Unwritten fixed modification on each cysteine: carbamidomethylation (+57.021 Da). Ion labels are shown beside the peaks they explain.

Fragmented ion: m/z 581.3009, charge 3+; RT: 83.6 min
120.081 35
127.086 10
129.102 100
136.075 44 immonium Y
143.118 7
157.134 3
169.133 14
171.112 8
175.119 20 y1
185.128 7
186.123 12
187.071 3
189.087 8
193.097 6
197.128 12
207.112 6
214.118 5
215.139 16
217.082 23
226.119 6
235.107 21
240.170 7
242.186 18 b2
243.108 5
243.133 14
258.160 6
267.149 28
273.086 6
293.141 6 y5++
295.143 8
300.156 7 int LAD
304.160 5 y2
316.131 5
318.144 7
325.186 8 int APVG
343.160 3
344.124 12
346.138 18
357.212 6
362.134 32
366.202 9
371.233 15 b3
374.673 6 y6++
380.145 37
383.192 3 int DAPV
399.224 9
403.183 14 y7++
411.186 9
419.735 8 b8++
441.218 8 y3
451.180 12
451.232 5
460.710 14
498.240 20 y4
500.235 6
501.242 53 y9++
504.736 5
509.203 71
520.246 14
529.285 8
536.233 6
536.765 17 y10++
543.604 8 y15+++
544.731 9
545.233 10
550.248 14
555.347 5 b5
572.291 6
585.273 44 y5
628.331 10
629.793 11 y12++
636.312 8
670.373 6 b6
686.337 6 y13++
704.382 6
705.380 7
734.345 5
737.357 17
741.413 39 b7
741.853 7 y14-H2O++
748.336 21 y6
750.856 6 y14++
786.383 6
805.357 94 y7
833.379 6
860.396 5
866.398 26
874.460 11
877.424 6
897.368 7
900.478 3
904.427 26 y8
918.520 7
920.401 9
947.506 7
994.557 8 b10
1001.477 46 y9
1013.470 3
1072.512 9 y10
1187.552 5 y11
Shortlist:
- LKELADAPVGYSGHER - secure, 99%
Mods: none; Mass error: +0.8 ppm; Intensity explained: 41%; Precursor neutral mass: 1740.881 Da; Stretches of unproven order: none

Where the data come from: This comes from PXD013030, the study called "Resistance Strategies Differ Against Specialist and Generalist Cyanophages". Sample conditions: organism: Synechococcus; treatment: cyanophage infection. Digestion of the proteins employed trypsin. Spectra from Q Exactive, fragmentation method HCD.